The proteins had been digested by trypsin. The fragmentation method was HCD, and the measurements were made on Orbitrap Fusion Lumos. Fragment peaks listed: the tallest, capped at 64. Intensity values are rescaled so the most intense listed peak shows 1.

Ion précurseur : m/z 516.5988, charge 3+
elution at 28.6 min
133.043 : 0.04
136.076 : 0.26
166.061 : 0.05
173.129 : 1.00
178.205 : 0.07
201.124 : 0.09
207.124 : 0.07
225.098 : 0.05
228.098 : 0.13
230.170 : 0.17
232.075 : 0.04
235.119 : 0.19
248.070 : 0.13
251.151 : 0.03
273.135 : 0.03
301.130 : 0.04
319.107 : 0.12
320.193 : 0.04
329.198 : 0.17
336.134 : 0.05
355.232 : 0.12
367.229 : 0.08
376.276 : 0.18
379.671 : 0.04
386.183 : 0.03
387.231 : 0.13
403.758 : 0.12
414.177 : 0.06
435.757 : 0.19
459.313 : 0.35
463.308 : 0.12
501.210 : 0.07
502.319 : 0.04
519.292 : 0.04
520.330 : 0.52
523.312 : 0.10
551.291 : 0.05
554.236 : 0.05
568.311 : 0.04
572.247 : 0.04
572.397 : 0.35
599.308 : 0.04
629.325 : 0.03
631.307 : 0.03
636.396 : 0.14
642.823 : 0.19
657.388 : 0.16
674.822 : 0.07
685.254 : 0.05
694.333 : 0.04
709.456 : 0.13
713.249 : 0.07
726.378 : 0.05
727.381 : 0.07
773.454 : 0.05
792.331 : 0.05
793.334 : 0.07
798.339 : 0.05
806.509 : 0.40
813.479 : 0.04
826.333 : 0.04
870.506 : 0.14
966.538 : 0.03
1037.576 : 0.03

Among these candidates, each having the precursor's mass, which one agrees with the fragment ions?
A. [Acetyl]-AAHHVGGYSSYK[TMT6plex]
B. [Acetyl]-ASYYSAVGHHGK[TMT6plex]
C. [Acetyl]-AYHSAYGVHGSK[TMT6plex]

Select C ([Acetyl]-AYHSAYGVHGSK[TMT6plex]). For the b and y ions, the match counts are 1 for A, 1 for B and 10 for C.

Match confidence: 99%
Fragment matches:
520.330  y3
136.076  imm(Y)
376.276  y1
329.198  y4^2+
230.170  cleaved tag
657.388  y4
463.308  y2
501.210  b4
414.177  b3
792.331  b7
554.236  b5-H2O
320.193  y4-H2O^2+
813.479  y6
502.319  y3-H2O
572.247  b5
386.183  a3